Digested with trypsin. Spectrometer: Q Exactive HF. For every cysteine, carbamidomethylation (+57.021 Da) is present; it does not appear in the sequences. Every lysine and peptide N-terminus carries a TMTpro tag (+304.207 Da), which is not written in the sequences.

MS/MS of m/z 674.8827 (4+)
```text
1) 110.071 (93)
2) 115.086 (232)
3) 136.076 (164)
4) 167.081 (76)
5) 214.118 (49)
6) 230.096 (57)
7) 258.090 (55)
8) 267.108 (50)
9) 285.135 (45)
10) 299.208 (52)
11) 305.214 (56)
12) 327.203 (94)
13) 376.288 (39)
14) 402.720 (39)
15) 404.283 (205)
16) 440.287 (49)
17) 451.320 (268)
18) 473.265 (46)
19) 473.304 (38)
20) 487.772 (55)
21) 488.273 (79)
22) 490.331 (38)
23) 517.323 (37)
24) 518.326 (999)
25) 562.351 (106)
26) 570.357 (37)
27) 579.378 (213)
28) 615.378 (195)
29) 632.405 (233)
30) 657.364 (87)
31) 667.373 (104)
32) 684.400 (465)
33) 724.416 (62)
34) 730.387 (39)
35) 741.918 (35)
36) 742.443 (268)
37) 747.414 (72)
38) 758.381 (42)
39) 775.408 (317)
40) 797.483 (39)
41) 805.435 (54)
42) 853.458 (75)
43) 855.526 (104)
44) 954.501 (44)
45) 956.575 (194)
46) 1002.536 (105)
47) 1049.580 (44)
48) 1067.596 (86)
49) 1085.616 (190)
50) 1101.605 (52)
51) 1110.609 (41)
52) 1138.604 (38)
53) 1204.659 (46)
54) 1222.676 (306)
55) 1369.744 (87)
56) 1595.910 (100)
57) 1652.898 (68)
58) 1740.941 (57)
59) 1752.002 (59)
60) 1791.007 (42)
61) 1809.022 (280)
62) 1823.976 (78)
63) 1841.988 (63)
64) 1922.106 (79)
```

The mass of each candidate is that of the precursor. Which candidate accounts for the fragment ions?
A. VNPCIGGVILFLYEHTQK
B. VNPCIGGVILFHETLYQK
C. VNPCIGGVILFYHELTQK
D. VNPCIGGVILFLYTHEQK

Final answer: B, VNPCIGGVILFHETLYQK.

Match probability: 99%
Peak assignments: 451.320 y1, 579.378 y2, 742.443 y3, 855.526 y4, 956.575 y5, 1085.616 y6, 1222.676 y7, 1369.744 y8, 741.918 y9^2, 1595.910 y10, 1752.002 y12, 1809.022 y13, 1922.106 y14, 404.283 b1, 518.326 b2, 615.378 b3, 775.408 b4, 1002.536 b7, 1101.605 b8, 1740.941 b13, 1841.988 b14, 562.351 y2-NH3, 1067.596 y6-H2O, 1204.659 y7-H2O, 1791.007 y13-H2O, 1138.604 y17-NH3^2, 758.381 b4-NH3, 1823.976 b14-H2O, 376.288 a1, 490.331 a2, 747.414 a4, 214.118 int(GGV), 230.096 int(PC-CO), 258.090 int(PC), 267.108 int(HE), 285.135 int(FH), 327.203 int(IGGV), 110.071 imm. H, 136.076 imm. Y, 305.214 whole tag